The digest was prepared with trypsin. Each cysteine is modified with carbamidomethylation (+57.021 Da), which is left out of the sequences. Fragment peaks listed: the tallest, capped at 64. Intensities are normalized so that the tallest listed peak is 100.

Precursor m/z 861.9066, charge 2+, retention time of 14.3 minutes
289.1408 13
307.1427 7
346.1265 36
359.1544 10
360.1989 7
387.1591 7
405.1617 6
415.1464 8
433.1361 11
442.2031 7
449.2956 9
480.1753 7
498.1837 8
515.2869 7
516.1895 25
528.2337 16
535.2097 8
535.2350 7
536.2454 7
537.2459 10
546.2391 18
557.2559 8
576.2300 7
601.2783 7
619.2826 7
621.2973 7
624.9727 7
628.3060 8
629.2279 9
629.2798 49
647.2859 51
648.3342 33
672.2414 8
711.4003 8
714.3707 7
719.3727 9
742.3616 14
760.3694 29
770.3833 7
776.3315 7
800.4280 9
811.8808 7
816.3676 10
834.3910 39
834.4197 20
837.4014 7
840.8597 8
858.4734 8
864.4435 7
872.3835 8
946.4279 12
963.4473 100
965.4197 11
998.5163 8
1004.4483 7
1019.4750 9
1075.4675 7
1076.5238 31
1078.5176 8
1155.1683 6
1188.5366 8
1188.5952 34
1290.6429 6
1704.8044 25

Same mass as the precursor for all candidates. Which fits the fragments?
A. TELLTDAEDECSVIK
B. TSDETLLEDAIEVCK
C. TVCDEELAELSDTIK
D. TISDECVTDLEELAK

Final answer: B, TSDETLLEDAIEVCK.

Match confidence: confident
Peaks accounted for:
- y2, 307.1427
- b4-H2O, 415.1464
- b5-H2O, 516.1895
- b6-H2O, 629.2798
- b6, 647.2859
- y5, 648.3342
- y6, 719.3727
- b7-H2O, 742.3616
- b7, 760.3694
- y7, 834.3910
- y8-NH3, 946.4279
- y8, 963.4473
- b9, 1004.4483
- b10, 1075.4675
- y9, 1076.5238
- y11, 1290.6429